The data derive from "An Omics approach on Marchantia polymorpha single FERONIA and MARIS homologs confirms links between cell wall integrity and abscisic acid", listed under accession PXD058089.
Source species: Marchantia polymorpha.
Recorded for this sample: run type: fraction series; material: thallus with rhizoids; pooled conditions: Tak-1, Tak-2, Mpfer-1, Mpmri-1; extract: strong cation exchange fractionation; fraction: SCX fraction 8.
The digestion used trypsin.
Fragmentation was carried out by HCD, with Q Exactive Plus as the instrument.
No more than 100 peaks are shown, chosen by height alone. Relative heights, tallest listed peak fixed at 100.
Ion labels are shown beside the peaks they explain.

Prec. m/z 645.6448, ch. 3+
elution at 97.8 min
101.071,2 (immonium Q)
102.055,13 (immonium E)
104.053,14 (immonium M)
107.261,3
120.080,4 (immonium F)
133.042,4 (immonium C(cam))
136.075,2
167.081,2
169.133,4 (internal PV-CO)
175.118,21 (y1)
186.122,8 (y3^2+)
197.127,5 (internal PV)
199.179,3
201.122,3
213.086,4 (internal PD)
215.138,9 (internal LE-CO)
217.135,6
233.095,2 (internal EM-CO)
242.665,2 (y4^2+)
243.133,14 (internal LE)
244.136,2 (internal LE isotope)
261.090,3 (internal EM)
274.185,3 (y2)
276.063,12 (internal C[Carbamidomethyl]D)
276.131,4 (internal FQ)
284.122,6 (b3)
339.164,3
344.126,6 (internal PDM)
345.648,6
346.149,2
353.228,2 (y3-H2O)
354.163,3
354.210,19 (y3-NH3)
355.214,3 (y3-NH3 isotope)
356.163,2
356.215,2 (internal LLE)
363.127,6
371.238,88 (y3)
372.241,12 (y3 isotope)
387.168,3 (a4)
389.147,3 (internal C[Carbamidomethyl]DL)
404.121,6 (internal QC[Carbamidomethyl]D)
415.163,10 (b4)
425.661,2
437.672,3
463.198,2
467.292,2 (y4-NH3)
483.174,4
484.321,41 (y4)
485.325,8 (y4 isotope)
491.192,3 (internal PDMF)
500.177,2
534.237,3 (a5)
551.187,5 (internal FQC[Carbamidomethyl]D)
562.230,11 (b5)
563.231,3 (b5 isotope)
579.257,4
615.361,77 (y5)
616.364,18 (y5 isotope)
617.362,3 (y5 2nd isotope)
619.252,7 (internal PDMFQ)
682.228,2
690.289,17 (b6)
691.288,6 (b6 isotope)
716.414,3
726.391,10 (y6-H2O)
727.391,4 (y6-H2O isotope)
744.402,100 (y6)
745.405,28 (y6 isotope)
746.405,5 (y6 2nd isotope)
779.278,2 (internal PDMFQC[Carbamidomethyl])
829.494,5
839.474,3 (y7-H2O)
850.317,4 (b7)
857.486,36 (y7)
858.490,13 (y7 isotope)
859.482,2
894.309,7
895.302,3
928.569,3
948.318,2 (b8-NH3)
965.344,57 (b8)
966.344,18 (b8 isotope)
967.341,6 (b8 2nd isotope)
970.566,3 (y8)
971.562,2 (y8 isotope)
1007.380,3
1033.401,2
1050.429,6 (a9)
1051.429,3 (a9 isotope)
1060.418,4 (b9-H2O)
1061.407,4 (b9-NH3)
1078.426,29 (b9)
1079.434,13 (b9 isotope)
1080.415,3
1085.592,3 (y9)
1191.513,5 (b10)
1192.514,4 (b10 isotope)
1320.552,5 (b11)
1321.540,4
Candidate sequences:
- APDMFQC[Carbamidomethyl]DLLEMLPVR: confident
Elemental formula: C84H135N21O25S3
Calculated monoisotopic mass: 1933.9100 Da
Error: +1.3 ppm
Measured neutral mass: 1933.913 Da